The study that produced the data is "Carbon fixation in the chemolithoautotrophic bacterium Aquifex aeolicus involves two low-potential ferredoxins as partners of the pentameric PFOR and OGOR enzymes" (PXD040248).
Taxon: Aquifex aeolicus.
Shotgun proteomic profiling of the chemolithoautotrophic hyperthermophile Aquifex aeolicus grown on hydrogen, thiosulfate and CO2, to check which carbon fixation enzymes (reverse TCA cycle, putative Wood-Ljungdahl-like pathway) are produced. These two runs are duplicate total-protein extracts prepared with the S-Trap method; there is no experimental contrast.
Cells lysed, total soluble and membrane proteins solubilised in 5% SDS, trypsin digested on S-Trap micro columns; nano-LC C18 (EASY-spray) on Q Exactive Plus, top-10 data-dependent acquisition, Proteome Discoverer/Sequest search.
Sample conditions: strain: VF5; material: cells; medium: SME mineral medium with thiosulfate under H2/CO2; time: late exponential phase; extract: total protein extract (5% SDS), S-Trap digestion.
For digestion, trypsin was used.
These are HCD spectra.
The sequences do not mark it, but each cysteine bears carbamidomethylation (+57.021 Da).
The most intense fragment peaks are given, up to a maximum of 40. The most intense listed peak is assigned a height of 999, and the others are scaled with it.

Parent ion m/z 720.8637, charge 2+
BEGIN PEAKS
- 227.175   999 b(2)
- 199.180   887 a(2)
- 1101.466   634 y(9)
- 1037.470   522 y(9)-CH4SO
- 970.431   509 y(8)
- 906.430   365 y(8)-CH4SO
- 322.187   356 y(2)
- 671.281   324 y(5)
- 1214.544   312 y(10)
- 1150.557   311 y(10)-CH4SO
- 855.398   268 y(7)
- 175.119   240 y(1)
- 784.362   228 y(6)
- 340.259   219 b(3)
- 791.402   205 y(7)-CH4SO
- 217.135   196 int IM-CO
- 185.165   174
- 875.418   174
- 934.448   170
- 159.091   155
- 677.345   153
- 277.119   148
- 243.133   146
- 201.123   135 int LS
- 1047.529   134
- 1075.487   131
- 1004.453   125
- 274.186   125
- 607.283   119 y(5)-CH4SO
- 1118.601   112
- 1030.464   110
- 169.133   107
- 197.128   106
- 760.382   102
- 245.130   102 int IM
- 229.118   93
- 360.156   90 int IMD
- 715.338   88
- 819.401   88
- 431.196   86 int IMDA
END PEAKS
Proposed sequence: LLIMDALSM(+15.99)DFR
Conf.: near certain
Competing matches: none found
PTMs: oxidation on M9
Error: -1.7 ppm
Explained intensity: 74%
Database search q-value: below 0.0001
Species: Aquifex aeolicus
Observed mass: 1439.713 Da